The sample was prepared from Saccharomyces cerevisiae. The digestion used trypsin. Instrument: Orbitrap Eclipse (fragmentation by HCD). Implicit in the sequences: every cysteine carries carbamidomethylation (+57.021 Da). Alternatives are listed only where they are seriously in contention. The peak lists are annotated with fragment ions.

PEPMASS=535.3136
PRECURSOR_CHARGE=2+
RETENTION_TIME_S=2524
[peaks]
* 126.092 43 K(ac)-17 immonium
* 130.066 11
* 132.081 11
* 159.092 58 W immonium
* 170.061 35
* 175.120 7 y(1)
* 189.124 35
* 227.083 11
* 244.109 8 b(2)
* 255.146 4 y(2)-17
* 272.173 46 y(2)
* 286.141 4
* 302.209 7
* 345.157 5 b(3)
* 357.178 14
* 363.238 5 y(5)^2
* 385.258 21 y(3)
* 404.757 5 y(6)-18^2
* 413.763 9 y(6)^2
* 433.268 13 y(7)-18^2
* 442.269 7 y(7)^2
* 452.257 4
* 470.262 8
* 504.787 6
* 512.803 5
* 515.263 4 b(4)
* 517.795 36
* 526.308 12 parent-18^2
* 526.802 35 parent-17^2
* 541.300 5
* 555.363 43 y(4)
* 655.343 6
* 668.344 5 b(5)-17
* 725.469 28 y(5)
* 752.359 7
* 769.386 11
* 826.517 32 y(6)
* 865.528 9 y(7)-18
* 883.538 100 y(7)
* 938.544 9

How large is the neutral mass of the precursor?
Using (m/z − 1.00728) × 2, the mass is 1068.613 Da.

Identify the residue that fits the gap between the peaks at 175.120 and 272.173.
The gap amounts to 97.053; the matching residue is proline (P) at residue mass 97.053.

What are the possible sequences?
WGTK[Acetyl]K[Acetyl]LPR (prob. 90%)

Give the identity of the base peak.
Peak at m/z 883.538, assigned y(7): the last 7 residues (GTKKLPR), charge 1+.

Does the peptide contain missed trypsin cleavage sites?
Zero missed sites.

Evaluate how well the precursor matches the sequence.
Theoretical m/z 535.3113; mass error +4.3 ppm.